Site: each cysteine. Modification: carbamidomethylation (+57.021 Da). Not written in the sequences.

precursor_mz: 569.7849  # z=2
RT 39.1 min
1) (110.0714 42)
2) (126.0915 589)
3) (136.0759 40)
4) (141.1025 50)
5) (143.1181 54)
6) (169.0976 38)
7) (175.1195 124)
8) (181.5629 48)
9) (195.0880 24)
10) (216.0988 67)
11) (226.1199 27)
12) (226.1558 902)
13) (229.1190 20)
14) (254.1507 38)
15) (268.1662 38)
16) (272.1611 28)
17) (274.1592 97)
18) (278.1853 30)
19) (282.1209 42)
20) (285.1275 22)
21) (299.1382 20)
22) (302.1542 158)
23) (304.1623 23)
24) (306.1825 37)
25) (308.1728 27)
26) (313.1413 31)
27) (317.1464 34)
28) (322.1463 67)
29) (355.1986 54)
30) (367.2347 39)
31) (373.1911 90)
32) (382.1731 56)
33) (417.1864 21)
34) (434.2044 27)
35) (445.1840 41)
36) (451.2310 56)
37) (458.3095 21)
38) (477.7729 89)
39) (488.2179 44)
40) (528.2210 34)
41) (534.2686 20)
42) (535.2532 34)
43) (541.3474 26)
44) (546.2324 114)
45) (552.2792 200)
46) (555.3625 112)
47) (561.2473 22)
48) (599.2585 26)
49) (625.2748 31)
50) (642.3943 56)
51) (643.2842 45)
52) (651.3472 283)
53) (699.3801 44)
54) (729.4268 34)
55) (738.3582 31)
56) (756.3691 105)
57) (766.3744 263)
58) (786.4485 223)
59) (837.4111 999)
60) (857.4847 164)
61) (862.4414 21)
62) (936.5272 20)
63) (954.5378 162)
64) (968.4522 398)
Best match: K(ac)MADVTFER
Estimated probability: 0.99
Molecular formula: C49H79N13O16S
Calculated monoisotopic mass: 1137.5488 Da
Precursor error: +5.6 ppm
Share of listed intensity explained: 52%
Protein's organism: Saccharomyces cerevisiae
Neutral mass: 1137.555 Da
Peaks accounted for:
175.1195,y1
304.1623,y2
451.2310,y3
552.2792,y4
651.3472,y5
766.3744,y6
837.4111,y7
968.4522,y8
302.1542,b2
373.1911,b3
488.2179,b4
434.2044,y3-NH3
534.2686,y4-H2O
535.2532,y4-NH3
285.1275,b2-NH3
143.1181,a1
274.1592,a2
126.0915,imm(K(ac)-NH3)

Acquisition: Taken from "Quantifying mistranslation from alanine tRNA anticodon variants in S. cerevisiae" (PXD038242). Sample origin: Saccharomyces cerevisiae. Experimental condition: material: cells; medium: medium lacking leucine and uracil. Digestion was done with trypsin. Acquired on Orbitrap Eclipse with HCD.